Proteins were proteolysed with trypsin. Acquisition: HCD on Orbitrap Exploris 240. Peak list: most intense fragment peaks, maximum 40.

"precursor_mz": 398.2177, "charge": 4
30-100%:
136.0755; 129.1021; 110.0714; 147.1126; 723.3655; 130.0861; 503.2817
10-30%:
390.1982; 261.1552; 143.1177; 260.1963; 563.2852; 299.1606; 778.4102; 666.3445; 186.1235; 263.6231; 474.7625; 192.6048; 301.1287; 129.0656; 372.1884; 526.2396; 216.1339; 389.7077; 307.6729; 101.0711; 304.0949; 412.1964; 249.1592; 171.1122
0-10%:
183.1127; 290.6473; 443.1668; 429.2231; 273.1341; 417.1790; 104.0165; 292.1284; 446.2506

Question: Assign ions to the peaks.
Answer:
ion	m/z
y1 +K	147.1126
y2 +I	260.1963
y4 +C[+57.0215]E[+14.0157]	563.2852
y6 +SK	778.4102
y6^2+	389.7077
y7^2+ +L	446.2506
y8^2+ +G	474.7625
b3 +KYH	429.2231
y1-H2O	129.1021
y1-NH3	130.0861
b3-NH3	412.1964
b4-NH3	526.2396
b4-NH3^2+	263.6231
internal GL-CO	143.1177
internal GL	171.1122
internal SK	216.1339
internal YH-CO	273.1341
internal YH	301.1287
internal C[+57.0215]E[+14.0157]	304.0949
internal C[+57.0215]E[+14.0157]I	417.1790
imm H	110.0714
imm Y	136.0755

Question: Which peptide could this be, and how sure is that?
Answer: KYHNVGLSKC[+57.0215]E[+14.0157]IK
Probability correct: 90%

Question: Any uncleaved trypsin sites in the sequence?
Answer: n = 2; after K1 and K9.